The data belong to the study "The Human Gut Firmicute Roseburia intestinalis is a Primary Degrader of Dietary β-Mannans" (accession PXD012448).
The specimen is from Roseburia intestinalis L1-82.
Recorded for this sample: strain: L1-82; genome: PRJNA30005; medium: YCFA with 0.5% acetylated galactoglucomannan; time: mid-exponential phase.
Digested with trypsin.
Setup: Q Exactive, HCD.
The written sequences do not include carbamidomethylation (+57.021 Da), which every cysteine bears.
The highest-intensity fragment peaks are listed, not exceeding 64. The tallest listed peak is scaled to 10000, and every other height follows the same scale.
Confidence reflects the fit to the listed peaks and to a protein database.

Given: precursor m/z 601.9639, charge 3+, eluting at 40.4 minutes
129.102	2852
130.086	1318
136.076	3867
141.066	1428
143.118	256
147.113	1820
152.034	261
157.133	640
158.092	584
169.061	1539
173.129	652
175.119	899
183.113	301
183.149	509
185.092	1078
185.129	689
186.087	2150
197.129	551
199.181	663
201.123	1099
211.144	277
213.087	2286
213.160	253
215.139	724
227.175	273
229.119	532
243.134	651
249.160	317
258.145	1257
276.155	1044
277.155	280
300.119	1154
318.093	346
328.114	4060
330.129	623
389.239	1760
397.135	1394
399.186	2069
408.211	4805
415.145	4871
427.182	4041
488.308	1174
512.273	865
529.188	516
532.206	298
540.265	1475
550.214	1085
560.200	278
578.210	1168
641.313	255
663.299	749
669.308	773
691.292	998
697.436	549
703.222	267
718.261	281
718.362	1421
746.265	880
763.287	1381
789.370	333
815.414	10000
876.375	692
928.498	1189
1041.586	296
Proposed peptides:
- ANPDSDYLLPDDVIEK (confident, 99%)
Modified residues: none | Chemical formula: C79H122N18O30 | Calculated mass: 1802.8574 Da | Mass error: +6.9 ppm | Backbone bonds with an ion: 9 of 15 | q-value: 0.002 | Source protein: Phosphoribosylaminoimidazole-succinocarboxamide synthase (purC, C7GDM8) | Protein positions: 271-286 | Species: Roseburia intestinalis | Observed mass: 1802.870 Da
Annotation:
y1-H2O 129.102
y1-NH3 130.086
Imm-Y 136.076
y1 147.113
a2 158.092
b2-NH3 169.061
int LP-CO 183.149
int PD-CO 185.092
b2 186.087
int LL-CO 199.181
int LP 211.144
int PD 213.087
int VI 213.160
int IE-CO 215.139
int LL 227.175
int IE 243.134
int YL-CO 249.160
y2-H2O 258.145
y2 276.155
int YL 277.155
int PDS 300.119
int DSD 318.093
int PDD 328.114
int DDV 330.129
y3 389.239
y7++ 408.211
int PDSD 415.145
int PDDV 427.182
y4 488.308
y14+++ 540.265
int PDSDY 578.210
int PDDVIE 669.308
int PDSDYL 691.292
y6 718.362
b7-NH3 746.265
b7 763.287
y7 815.414
b8 876.375
y8 928.498
y9 1041.586